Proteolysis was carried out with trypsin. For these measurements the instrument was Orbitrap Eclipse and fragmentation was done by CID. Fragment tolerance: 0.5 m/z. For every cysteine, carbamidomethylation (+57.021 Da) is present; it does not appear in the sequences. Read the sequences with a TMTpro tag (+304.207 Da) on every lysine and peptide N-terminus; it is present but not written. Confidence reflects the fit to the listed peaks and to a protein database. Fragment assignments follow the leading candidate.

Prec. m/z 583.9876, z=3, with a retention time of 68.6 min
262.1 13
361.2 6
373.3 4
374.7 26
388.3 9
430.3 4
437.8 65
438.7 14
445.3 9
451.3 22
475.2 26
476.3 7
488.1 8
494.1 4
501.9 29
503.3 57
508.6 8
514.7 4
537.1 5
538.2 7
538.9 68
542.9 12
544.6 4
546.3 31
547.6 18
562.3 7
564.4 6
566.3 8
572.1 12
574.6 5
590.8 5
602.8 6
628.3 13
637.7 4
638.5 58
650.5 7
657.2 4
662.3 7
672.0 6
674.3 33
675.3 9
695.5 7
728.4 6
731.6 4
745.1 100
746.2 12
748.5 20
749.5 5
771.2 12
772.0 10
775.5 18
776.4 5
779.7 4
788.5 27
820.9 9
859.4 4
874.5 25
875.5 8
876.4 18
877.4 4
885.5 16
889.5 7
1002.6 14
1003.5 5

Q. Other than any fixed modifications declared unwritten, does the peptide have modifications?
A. No, none to report.

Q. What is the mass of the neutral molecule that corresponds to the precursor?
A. The value is 1748.941 Da, the product of (m/z − 1.00728) and 3.

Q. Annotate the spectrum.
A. 262.1 (y2) | 361.2 (y3) | 373.3 (y7 2+) | 437.8 (b5 2+) | 475.2 (y4) | 476.3 (y4 isotope) | 488.1 (y9 2+) | 503.3 (b6 2+) | 538.9 (b7 2+) | 546.3 (y5) | 602.8 (b8 2+) | 638.5 (b9 2+) | 662.3 (b3) | 674.3 (y6) | 675.3 (y6 isotope) | 695.5 (b10 2+) | 728.4 (y7-NH3) | 745.1 (b11 2+) | 775.5 (b4) | 776.4 (b4 isotope) | 788.5 (b12 2+) | 859.4 (y8-NH3) | 874.5 (b5) | 875.5 (b5 isotope) | 876.4 (y8) | 877.4 (y8 isotope)

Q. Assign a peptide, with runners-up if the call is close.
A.
  DIELVMAQANVSR	high, 99%

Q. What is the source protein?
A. NAC-alpha domain-containing protein 1 (NACAD, O15069), residues 1527 to 1539.

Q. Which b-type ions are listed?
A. b3, b4, b5, b6, b7, b8, b9, b10, b11 and b12.

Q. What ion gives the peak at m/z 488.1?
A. Assignment for m/z 488.1: y9 2+, i.e. the last 9 residues (VMAQANVSR), charge 2+.